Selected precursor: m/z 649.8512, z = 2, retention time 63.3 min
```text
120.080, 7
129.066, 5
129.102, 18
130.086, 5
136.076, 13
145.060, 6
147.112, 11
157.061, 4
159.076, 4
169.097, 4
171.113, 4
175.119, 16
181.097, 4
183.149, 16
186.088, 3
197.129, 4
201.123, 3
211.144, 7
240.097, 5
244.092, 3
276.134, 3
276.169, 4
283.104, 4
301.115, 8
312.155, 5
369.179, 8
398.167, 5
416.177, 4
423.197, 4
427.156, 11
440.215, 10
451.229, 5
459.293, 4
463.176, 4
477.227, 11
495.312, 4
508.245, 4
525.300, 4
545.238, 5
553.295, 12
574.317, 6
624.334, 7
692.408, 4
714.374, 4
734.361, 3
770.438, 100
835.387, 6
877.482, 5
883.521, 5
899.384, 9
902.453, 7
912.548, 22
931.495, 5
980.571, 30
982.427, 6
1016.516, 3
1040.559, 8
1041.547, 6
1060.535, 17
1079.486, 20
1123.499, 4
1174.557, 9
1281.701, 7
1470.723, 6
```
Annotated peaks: 147.112 y(1) +K, 459.293 y(4) +QLA, 574.317 y(5) +D, 770.438 y(7) +PV, 883.521 y(8) +I, 980.571 y(9) +P, 145.060 b(2) +SG, 416.177 b(5) +SSP, 129.102 y(1)-H2O, 130.086 y(1)-NH3, 201.123 y(2)-NH3, 525.300 y(10)-H2O++, 301.115 b(4)-H2O, 398.167 b(5)-H2O, 312.155 PVD internal, 440.215 PVDQ internal, 553.295 PVDQL internal, 624.334 PVDQLA internal
Likeliest peptide: SGSSPIPVDQLAK - 0.99
Theoretical neutral mass: 1297.6878 Da; Mass error: +0.1 ppm; Explained intensity: 43%; Cleavages seen: 7 of 12; Protein: Sideroflexin (g.49915, A0A1B6ESI5); Residues: 136-148

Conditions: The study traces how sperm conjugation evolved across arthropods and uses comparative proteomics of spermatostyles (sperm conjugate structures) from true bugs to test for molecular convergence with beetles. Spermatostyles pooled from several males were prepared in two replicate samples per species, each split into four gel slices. Sample conditions: organism: Cuerna striata; material: spermatostyles (pooled from several males); extract: SDS-PAGE gel slice, in-gel tryptic digest; fraction: gel slice 2. Peptides were produced with trypsin as the protease. Instrument of acquisition: Orbitrap Fusion Lumos.